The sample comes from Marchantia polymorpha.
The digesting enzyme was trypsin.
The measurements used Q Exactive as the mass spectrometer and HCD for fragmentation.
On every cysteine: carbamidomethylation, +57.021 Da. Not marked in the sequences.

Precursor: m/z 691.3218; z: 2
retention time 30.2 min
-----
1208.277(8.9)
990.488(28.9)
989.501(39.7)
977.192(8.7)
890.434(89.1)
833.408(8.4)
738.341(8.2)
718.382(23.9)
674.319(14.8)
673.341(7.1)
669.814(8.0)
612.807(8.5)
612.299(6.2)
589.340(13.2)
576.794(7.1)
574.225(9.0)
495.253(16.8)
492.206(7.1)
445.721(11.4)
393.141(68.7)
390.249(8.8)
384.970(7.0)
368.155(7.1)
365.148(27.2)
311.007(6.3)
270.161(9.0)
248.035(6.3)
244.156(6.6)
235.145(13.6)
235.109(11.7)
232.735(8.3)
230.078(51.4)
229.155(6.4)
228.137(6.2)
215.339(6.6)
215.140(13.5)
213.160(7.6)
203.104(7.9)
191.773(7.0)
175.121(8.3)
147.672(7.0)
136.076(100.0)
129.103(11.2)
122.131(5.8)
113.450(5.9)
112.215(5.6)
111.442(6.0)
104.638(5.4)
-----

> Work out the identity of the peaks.
mz,ion
136.08,Imm-Y
175.12,y1
230.08,b2
235.11,internal-AY
365.15,a3
390.25,y3
393.14,b3
445.72,y8²⁺
492.21,b4
495.25,y9²⁺
576.79,y10²⁺
589.34,y5
612.30,y11²⁺
718.38,y6
833.41,y7
890.43,y8
989.50,y9

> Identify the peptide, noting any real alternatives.
[+43.0058]-DAYVGDEAQSKR
How sure: fairly high, 85%

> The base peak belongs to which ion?
m/z 136.076 is identified as Imm-Y, representing the immonium ion of tyrosine.

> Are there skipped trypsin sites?
1, C-terminal to K11.